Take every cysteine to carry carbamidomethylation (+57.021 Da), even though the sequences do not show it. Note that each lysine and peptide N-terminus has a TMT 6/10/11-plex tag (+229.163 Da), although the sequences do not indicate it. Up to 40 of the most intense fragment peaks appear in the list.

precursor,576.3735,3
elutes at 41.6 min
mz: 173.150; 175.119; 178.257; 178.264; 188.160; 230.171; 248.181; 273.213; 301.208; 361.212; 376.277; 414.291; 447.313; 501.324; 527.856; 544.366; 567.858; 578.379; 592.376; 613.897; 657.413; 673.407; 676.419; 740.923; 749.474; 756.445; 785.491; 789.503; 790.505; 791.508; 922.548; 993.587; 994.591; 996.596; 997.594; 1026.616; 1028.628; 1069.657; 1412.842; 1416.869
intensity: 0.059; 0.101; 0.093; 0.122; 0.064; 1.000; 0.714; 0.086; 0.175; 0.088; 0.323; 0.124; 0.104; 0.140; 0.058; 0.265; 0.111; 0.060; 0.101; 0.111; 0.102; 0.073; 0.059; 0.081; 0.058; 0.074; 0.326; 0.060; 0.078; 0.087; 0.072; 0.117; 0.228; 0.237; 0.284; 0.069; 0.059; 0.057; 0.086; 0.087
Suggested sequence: ALSPVKEPAK
Certainty: 0.99
Also possible: none found
Elemental formula: C71[13C]12H142N15[15N]3O20 | Matched intensity: 44% | Bond coverage: 7 of 9 | Protein: Synaptopodin isoform X2 (Synpo, A0A9J7JG81) | Residues: 803-812 | Species: Cricetulus griseus | Precursor neutral mass: 1726.099 Da | Residues whose order the peaks leave open: P4-K6
What each peak is:
230.171: intact tag
376.277: y1
544.366: y3
301.208: b1
501.324: b3
414.291: b2
613.897: y7²⁺
447.313: y2
657.413: y8²⁺
592.376: b7²⁺
273.213: a1
673.407: y4
676.419: b9²⁺
527.856: b6²⁺

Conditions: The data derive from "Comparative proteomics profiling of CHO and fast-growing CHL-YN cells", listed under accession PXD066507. The sample analysed here came from Cricetulus griseus. Experimental condition: tmt channels: CHO-K1-IgG cells, CHL-YN-IgG cells, lung tissue (triplicates); fraction: 24. Digested with trypsin. Mass spectrometer: Orbitrap Fusion Lumos. Fragmentation method: HCD.